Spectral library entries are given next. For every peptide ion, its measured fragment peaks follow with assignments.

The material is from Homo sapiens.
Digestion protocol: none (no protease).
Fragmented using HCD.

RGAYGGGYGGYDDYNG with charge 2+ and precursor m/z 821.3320
136.076 1.000 = imm(Y)
1290.516 0.469 = b13 isotope
1289.516 0.447 = b13
896.405 0.246 = b10
619.291 0.201 = b7
754.371 0.187
1174.504 0.161 = b12
173.055 0.143 = y2-NH3
251.102 0.139 = internal-YD-CO
1031.483 0.126
156.028 0.109
278.112 0.107 = internal-YN
336.119 0.102 = y3-NH3
782.358 0.098 = b8
193.096 0.094
190.082 0.093 = y2
1272.533 0.081
233.091 0.080
279.095 0.079 = internal-YD
1217.544 0.078
1274.484 0.075
1273.512 0.074
778.371 0.072
448.228 0.056 = b4
569.434 0.055
1280.484 0.054
394.124 0.053 = internal-YDD
1590.521 0.053
776.363 0.052
839.378 0.052 = b9
643.240 0.052
1386.696 0.052
257.172 0.051 = a3
338.159 0.051
381.986 0.050
202.085 0.050
178.351 0.050
136.197 0.050
693.919 0.048
508.571 0.048
526.278 0.048
147.045 0.047
1093.594 0.046
194.323 0.046
170.036 0.046
713.209 0.046
136.067 0.045
595.219 0.045
180.206 0.045
347.175 0.044
227.198 0.044
140.137 0.044
182.226 0.044
254.280 0.043
150.173 0.043
201.214 0.043
246.349 0.043
223.616 0.042
313.325 0.042
152.879 0.041
281.524 0.041
104.814 0.041
150.991 0.041
310.174 0.041
How sure: 99%

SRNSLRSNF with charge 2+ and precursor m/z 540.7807
467.247 1.000
458.734 0.469
837.421 0.330 = y7
120.081 0.324 = imm(F)
227.115 0.312 = b2-NH3
129.102 0.184
410.225 0.181
558.302 0.159 = b5
697.374 0.145 = b6-NH3
112.051 0.144
115.087 0.124
136.063 0.120
357.706 0.120 = b6^2
898.465 0.092 = b8-NH3
723.388 0.088 = y6
110.072 0.088
531.787 0.087
445.219 0.087 = b4
899.452 0.087
756.417 0.085
166.087 0.085 = y1
532.276 0.083 = parent-NH3^2
244.142 0.081 = b2
488.756 0.080 = y8-NH3^2
444.248 0.075
112.087 0.074 = imm(R-NH3)
636.352 0.071 = y5
575.327 0.069
458.246 0.068 = b8^2
113.072 0.067
258.145 0.064
349.193 0.064 = b6-NH3^2
525.777 0.062
257.161 0.062
690.364 0.061
101.071 0.056
450.229 0.055
246.077 0.053
784.411 0.053 = b7-NH3
228.134 0.052
387.228 0.050
185.093 0.050
709.432 0.050
691.359 0.049
265.656 0.049
530.309 0.048 = a5
673.356 0.048
417.226 0.048 = a4
182.082 0.047
341.158 0.047 = b3-NH3
523.766 0.046
136.076 0.045
401.222 0.044 = b7^2
200.140 0.044
409.735 0.044
523.267 0.044 = y4
304.132 0.043
415.722 0.043
672.377 0.042
133.062 0.041
309.156 0.041
777.406 0.039
147.114 0.039
423.734 0.038
How sure: 99%

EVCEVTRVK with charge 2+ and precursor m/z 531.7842
201.124 1.000 = a2
834.450 1.000 = y7
183.113 0.406
503.330 0.276 = y4
602.398 0.249 = y5
731.441 0.193 = y6
102.055 0.169 = a1
229.118 0.155 = b2
314.117 0.148 = b3-H2O
817.423 0.136 = y7-NH3
112.051 0.125
233.060 0.115 = internal-CE
120.081 0.107
706.358 0.106
211.108 0.099 = b2-H2O
757.356 0.089
136.062 0.087
589.279 0.080
129.102 0.080 = y1-H2O
152.057 0.071
816.447 0.062 = y7-H2O
933.517 0.062 = y8
402.278 0.062 = y3
332.129 0.061 = b3
156.102 0.061
205.065 0.059 = internal-CE-CO
357.222 0.052 = y6-H2O^2
515.323 0.048
713.428 0.048 = y6-H2O
585.367 0.047 = y5-NH3
110.072 0.046
660.309 0.045
714.420 0.044 = y6-NH3
203.085 0.039 = internal-VC
246.181 0.036 = y2
949.450 0.036
270.120 0.036
241.130 0.035
213.098 0.034
379.181 0.033
417.726 0.033 = y7^2
385.256 0.032 = y3-NH3
375.235 0.031
433.174 0.030 = a4
147.113 0.029 = y1
216.032 0.029
116.071 0.028
474.302 0.028
486.302 0.028 = y4-NH3
340.198 0.026
130.087 0.026 = y1-NH3
175.090 0.025 = internal-VC-CO
219.609 0.025
301.702 0.024 = y5^2
138.092 0.023
801.449 0.022
226.082 0.019
461.170 0.019 = b4
688.340 0.018
417.190 0.018
258.158 0.017 = internal-TR
522.610 0.017
310.939 0.016
169.979 0.016
How sure: 99%

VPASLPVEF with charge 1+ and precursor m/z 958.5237
197.129 1.000 = b2
169.134 0.941 = a2
256.129 0.837 = internal-PAS
337.188 0.804 = b4-H2O
238.119 0.763 = internal-PAS-H2O
355.198 0.670 = b4
351.203 0.495
277.118 0.483 = y2-H2O
326.170 0.473 = internal-PVE
491.250 0.458 = y4
440.287 0.438 = a5
268.166 0.341 = b3
169.098 0.322
369.214 0.307 = internal-PASL
341.217 0.306
327.203 0.214 = a4
229.118 0.213
916.007 0.191
450.272 0.181 = b5-H2O
422.277 0.171
295.130 0.157 = y2
323.207 0.152
468.281 0.150 = b5
250.154 0.124
916.518 0.121
917.031 0.104
864.475 0.100
141.102 0.093
166.086 0.089 = y1
565.333 0.085 = b6
201.122 0.085
298.176 0.084 = internal-SLP
310.176 0.084
211.144 0.083
907.500 0.076
873.991 0.076
336.230 0.075
907.022 0.069
331.939 0.061
560.292 0.051
898.502 0.050
872.984 0.049
405.249 0.049
949.047 0.048
254.147 0.048
915.517 0.047
163.946 0.047
950.098 0.047
937.503 0.046
237.197 0.046
136.075 0.046
282.181 0.046
189.772 0.046
138.770 0.044
394.200 0.044 = y3
138.249 0.044
412.853 0.044
882.389 0.043
909.433 0.043
530.520 0.041
439.253 0.041 = internal-LPVE
251.325 0.041
255.460 0.040
220.544 0.040
How sure: 99%

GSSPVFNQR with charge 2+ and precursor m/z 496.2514
564.289 1.000 = y4
663.358 0.690 = y5
760.411 0.677 = y6
169.134 0.342 = internal-PV-CO
380.709 0.217 = y6^2
417.221 0.178 = y3
197.128 0.147 = internal-PV
175.119 0.141 = y1
214.083 0.138 = b3-H2O
157.097 0.117 = internal-SP-CO
185.092 0.108 = internal-SP
847.446 0.101 = y7
286.151 0.089 = y2-NH3
266.150 0.086 = internal-SPV-H2O
547.262 0.083 = y4-NH3
400.192 0.082 = y3-NH3
145.061 0.065 = b2
127.050 0.058 = b2-H2O
877.465 0.056
673.341 0.054
743.378 0.050 = y6-NH3
303.180 0.047 = y2
120.081 0.045 = imm(F)
117.066 0.044 = a2
186.087 0.038
139.087 0.036
238.156 0.034
196.072 0.034
530.238 0.032
167.082 0.031 = internal-SP-H2O
415.222 0.030 = y7-H2O^2
284.161 0.030 = internal-SPV
383.168 0.029
168.078 0.025
344.197 0.025 = internal-PVF
243.109 0.025 = internal-NQ
646.330 0.025 = y5-NH3
262.119 0.024 = internal-FN
101.072 0.023 = imm(Q)
719.349 0.022
513.209 0.022
487.267 0.022
159.077 0.021
390.177 0.021 = internal-FNQ
158.093 0.020 = y1-NH3
458.241 0.020 = internal-PVFN
112.087 0.020 = imm(R-NH3)
102.056 0.020
269.126 0.018
115.087 0.018
110.072 0.018
268.141 0.017
726.355 0.017
559.298 0.017
167.119 0.017
691.357 0.017
443.734 0.016
475.267 0.016
575.256 0.016
247.145 0.016 = internal-VF
157.061 0.015
219.149 0.015 = internal-VF-CO
147.077 0.015
834.442 0.011
How sure: 99%